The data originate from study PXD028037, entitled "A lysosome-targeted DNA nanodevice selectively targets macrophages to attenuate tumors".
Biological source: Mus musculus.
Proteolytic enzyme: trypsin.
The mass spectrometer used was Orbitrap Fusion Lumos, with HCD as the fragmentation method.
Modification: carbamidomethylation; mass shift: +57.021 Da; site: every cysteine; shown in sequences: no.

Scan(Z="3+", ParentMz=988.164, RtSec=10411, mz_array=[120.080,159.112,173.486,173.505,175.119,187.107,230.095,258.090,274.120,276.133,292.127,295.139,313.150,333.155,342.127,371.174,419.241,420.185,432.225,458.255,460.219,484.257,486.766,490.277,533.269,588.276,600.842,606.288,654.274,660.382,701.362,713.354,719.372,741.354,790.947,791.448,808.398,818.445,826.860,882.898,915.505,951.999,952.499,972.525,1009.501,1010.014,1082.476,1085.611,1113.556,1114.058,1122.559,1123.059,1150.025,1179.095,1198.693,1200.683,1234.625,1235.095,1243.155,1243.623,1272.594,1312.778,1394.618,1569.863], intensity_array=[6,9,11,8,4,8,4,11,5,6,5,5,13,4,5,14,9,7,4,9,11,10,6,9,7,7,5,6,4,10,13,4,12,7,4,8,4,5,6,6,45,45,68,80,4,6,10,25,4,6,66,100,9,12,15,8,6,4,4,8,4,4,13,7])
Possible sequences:
1) SVSGFQLPEDPSQPCILIGPGTGIAPFR with a sodium ion in place of a proton (+21.982 Da) (unlocalised) - 90%
Source protein: Nitric oxide synthase, inducible (Nos2, P29477); Precursor neutral mass: 2961.470 Da
Fragment ions:
mz,ion
1123.059,y21++ isotope
972.525,y10
1122.559,y21++
915.505,y9
1085.611,y11
1198.693,y12
371.174,internal PCI
313.150,b4-H2O
1394.618,b13
701.362,b7-H2O
719.372,b7
1179.095,y22++
258.090,internal PC
460.219,b5-H2O
484.257,internal PCIL
1082.476,b10
660.382,y6
458.255,y9++
419.241,y3
490.277,y4
159.112,a2
187.107,b2
420.185,internal SGFQ
588.276,b6-H2O
1234.625,y23-NH3++
486.766,y10++
120.080,imm F
1114.058,y21-H2O++ isotope
276.133,internal FQ
606.288,b6
818.445,y8
274.120,internal CI
292.127,internal SGF
230.095,internal PC-CO
175.119,y1
1009.501,y19++
1113.556,y21-H2O++
333.155,internal GFQ